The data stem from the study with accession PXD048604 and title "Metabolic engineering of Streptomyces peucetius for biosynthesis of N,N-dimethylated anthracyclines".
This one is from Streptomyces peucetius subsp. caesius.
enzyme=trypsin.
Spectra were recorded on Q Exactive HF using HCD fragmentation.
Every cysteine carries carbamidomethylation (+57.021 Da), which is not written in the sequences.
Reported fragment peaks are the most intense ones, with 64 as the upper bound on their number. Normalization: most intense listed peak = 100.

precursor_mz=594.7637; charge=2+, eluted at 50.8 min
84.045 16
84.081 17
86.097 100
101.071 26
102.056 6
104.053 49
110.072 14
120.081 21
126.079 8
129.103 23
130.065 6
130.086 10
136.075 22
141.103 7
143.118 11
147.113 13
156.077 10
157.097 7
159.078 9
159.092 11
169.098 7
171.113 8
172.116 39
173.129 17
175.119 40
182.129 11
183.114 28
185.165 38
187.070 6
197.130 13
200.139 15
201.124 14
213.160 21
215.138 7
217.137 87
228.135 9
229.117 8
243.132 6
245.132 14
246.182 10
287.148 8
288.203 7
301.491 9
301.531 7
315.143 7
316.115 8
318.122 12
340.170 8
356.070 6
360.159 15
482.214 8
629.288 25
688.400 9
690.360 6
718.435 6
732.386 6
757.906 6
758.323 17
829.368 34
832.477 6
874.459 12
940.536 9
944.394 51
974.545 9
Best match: MLDAEFFCR (0.99)
Theoretical neutral mass: 1187.5104 Da
Share of listed intensity explained: 51%
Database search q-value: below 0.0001
Observed mass: 1187.513 Da
Order taken from the database: M1-L2, F7-C8
Fragment assignments:
m/z 84.05: imm(E-H2O)
m/z 86.10: imm(L/I)
m/z 102.06: imm(E)
m/z 104.05: imm(M)
m/z 120.08: imm(F)
m/z 159.08: internal-DA-CO
m/z 175.12: y1
m/z 187.07: internal-DA
m/z 201.12: internal-LD-CO
m/z 217.14: a2
m/z 229.12: internal-LD
m/z 245.13: b2
m/z 315.14: y4^2
m/z 316.12: internal-DAE
m/z 318.12: y2-NH3
m/z 360.16: b3
m/z 482.21: y3
m/z 629.29: y4
m/z 758.32: y5
m/z 829.37: y6
m/z 944.39: y7